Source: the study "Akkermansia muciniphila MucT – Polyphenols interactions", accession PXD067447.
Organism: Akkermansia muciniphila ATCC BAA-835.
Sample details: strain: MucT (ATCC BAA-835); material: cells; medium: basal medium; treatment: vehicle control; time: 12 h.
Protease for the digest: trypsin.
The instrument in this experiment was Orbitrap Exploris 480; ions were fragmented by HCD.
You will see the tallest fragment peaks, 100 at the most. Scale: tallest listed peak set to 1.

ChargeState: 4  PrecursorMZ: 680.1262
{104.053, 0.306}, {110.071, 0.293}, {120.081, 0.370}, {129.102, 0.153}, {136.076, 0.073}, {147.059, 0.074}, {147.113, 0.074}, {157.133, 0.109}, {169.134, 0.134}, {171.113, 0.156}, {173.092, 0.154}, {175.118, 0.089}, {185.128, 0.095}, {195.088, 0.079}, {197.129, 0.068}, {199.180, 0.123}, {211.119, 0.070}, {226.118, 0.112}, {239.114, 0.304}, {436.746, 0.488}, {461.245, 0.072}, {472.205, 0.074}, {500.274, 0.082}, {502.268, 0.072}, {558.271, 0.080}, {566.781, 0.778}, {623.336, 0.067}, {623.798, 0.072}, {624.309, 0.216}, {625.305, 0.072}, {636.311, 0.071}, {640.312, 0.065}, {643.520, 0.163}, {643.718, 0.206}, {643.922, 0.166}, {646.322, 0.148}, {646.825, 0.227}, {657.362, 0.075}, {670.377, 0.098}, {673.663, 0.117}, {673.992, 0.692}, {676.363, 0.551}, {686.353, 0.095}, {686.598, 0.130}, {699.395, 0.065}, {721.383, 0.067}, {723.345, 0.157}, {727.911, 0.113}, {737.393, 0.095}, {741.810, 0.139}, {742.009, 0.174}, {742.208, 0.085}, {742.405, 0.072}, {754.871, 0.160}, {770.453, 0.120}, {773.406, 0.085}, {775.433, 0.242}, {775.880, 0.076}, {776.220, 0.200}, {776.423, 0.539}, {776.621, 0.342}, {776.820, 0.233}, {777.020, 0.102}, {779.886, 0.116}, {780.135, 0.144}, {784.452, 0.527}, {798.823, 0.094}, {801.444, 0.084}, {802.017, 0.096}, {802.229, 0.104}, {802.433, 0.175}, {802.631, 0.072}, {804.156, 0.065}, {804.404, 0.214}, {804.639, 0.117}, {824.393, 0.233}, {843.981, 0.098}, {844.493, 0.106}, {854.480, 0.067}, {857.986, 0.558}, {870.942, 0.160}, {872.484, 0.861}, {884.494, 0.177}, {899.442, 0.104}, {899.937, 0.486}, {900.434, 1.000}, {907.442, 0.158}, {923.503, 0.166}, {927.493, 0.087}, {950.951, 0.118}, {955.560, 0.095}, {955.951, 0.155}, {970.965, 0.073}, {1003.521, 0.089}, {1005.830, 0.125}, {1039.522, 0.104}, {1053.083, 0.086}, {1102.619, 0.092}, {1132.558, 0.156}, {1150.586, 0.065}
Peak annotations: y1 +K 147.11; y7 676.36; y8 +V 775.43; y9 +P 872.48; y9^2 436.75; y10 +M 1003.52; y10^2 502.27; y11 +F 1150.59; y20^2 1053.08; b2 +LG 171.11; b5 +SLE 500.27; b14^2 727.91; b15^2 +I 784.45; b16^2 +F 857.99; b17^2 +M 923.50; y1-H2O 129.10; y9-H2O 854.48; y12-H2O^2 623.34; y18-NH3^2 927.49; b13-H2O^2 670.38; immonium M 104.05; immonium H 110.07; immonium F 120.08
ID: LGSLELPHGRVPTPIFMPVGTQGSVK (confidence 90%)
PTMs: none; Error: +0.8 ppm; Cleavages seen: 10 of 25; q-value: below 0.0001; Species: Akkermansia muciniphila; Residues the ladder does not order: L1-G2, S3-E5, P7-P14, G20-V25